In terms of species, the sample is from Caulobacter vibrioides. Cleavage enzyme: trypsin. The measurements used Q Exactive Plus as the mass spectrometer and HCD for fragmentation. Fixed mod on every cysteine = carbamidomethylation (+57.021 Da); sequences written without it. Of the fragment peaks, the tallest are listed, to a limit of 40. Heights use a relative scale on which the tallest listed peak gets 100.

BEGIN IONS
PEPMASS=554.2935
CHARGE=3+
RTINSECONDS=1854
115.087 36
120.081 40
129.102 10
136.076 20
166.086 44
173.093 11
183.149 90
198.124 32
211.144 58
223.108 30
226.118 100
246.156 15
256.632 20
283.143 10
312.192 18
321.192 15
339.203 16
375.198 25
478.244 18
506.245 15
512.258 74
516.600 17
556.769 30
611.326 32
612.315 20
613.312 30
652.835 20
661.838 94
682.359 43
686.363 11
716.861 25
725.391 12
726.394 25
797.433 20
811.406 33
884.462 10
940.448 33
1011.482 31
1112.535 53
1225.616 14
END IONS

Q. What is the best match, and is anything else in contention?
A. LPQPLTAEEAVHERA (confidence 99%)

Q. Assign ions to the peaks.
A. 173.093 -> internal-TA; 183.149 -> a2; 198.124 -> internal-PQ-CO; 211.144 -> b2; 226.118 -> internal-PQ; 246.156 -> y2; 256.632 -> y4++; 312.192 -> internal-PLT; 321.192 -> b3-H2O; 339.203 -> b3; 375.198 -> y3; 506.245 -> y9++; 512.258 -> y4; 516.600 -> y14+++; 556.769 -> y10++; 611.326 -> y5; 613.312 -> y11++; 652.835 -> y12-H2O++; 661.838 -> y12++; 682.359 -> y6; 716.861 -> y13-H2O++; 811.406 -> y7; 940.448 -> y8; 1011.482 -> y9; 1112.535 -> y10; 1225.616 -> y11